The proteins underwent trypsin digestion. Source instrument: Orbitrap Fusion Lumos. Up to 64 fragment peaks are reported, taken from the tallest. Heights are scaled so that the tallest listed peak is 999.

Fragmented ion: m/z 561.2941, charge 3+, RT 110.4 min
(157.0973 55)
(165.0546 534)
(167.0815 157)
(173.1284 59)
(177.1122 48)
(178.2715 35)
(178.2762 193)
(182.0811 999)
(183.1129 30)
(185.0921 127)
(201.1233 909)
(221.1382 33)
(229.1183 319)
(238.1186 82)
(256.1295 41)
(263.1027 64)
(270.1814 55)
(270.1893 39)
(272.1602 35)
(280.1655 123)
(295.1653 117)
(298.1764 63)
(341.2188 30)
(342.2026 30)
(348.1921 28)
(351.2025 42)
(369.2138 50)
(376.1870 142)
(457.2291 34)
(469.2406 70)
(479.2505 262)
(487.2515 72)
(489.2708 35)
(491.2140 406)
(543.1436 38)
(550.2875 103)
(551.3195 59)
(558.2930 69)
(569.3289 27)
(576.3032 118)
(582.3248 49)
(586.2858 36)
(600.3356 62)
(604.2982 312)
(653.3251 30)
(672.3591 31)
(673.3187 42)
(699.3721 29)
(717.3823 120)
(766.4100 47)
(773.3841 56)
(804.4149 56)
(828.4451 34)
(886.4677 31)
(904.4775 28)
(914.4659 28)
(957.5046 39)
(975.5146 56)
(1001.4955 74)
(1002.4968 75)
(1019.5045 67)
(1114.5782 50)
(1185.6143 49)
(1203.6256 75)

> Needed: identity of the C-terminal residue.
Tyrosine [Y].

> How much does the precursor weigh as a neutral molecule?
(m/z − 1.00728) × 3 = 1680.860 Da.

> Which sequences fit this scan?
DIFDILSQSLAPSIY (99%)

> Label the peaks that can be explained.
m/z 182.08: y1+
m/z 201.12: a2+
m/z 491.21: b4+
m/z 229.12: b2+
m/z 604.30: b5+
m/z 479.25: y4+
m/z 167.08: internal-PS-H2O
m/z 376.19: b3+
m/z 185.09: internal-PS
m/z 280.17: internal-PSI-H2O
m/z 717.38: b6+
m/z 576.30: a5+
m/z 295.17: y2+
m/z 550.29: y5+
m/z 238.12: internal-APS-H2O
m/z 1203.63: b11+
m/z 1002.50: b9-H2O+ 13C
m/z 1001.50: b9-H2O+
m/z 1019.50: b9+
m/z 263.10: internal-FD
m/z 298.18: internal-PSI
m/z 804.41: b7+
m/z 157.10: internal-PS-CO
m/z 1114.58: b10-H2O+
m/z 369.21: internal-SLAP
m/z 1185.61: b11-H2O+
m/z 256.13: internal-APS
m/z 586.29: b5-H2O+
m/z 489.27: internal-IFDI
m/z 272.16: internal-SLA
m/z 342.20: internal-DIL
m/z 699.37: b6-H2O+
m/z 914.47: b8-H2O+
m/z 348.19: a3+